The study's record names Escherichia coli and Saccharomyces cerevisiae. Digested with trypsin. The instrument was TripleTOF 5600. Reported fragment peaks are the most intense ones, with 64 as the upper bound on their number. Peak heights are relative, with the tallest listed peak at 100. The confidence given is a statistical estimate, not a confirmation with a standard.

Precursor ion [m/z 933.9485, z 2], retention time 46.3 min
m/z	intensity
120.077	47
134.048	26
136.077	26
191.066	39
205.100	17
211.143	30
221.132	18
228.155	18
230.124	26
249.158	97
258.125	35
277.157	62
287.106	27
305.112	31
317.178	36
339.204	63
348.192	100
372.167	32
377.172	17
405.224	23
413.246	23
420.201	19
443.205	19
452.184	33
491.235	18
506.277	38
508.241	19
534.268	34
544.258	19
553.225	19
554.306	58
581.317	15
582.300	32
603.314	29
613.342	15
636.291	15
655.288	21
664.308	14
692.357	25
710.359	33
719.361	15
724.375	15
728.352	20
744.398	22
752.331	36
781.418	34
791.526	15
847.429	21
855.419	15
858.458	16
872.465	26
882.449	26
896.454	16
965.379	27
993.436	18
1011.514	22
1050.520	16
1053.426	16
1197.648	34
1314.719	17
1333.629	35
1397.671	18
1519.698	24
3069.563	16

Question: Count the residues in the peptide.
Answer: Its length is 17 residues.

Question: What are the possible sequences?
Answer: YIAWPLQGWQATFGGGD
Probability: 99%

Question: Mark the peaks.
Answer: 136.077 (Imm-Y); 191.066 (y2); 249.158 (a2); 277.157 (b2); 305.112 (y4); 339.204 (int PLQ); 348.192 (b3); 372.167 (int QGW); 443.205 (int GWQA); 452.184 (y5); 506.277 (a4); 534.268 (b4); 553.225 (y6); 582.300 (int PLQGW); 710.359 (int PLQGWQ); 744.398 (b6); 752.331 (y8); 872.465 (b7); 1333.629 (y13); 1519.698 (y14)

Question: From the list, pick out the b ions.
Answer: b2, b3, b4, b6 and b7.

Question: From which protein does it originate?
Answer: Glutathione S-transferase class-mu 26 kDa isozyme (P08515, Schistosoma japonicum), residues 198 to 214.

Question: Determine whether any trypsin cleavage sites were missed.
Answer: No site was missed.